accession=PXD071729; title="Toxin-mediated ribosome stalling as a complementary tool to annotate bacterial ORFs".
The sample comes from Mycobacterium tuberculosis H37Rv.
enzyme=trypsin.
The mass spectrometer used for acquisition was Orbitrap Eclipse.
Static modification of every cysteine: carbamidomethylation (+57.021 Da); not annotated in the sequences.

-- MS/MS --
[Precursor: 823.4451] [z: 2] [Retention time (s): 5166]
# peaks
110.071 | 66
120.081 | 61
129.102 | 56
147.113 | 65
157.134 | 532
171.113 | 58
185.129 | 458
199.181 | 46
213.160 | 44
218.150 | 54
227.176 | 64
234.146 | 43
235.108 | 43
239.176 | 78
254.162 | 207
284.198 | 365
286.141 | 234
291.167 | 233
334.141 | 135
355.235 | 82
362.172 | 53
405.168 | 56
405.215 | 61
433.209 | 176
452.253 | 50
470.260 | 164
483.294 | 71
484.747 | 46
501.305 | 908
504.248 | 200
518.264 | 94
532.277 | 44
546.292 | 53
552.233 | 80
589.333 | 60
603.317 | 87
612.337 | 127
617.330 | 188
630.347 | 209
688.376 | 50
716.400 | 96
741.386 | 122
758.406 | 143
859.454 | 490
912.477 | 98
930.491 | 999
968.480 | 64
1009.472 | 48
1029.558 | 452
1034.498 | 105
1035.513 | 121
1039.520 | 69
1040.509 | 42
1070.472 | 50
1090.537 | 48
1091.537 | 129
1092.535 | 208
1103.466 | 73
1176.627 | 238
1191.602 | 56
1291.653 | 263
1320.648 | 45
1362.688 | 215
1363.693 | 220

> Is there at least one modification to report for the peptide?
Nope.

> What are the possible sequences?
1) AIVADFVATQEPIGSK	firm, 99%

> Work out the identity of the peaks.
{"imm F": 120.081, "y1-H2O": 129.102, "y1": 147.113, "a2": 157.134, "int. VA": 171.113, "b2": 185.129, "int. IV": 213.160, "y2": 234.146, "b3": 284.198, "int. VAD": 286.141, "y3": 291.167, "int. ADF": 334.141, "b4": 355.235, "int. DFV": 362.172, "int. VADF": 433.209, "b5-H2O": 452.253, "b5": 470.260, "y5-H2O": 483.294, "y5": 501.305, "a6": 589.333, "y6-H2O": 612.337, "b6": 617.330, "y6": 630.347, "b7": 716.400, "y7-NH3": 741.386, "y7": 758.406, "y8": 859.454, "y9-H2O": 912.477, "y9": 930.491, "y10": 1029.558, "y11": 1176.627, "y12": 1291.653, "y13": 1362.688, "y13 isotope": 1363.693}

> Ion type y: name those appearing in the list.
y1, y2, y3, y5, y6, y7, y8, y9, y10, y11, y12 and y13.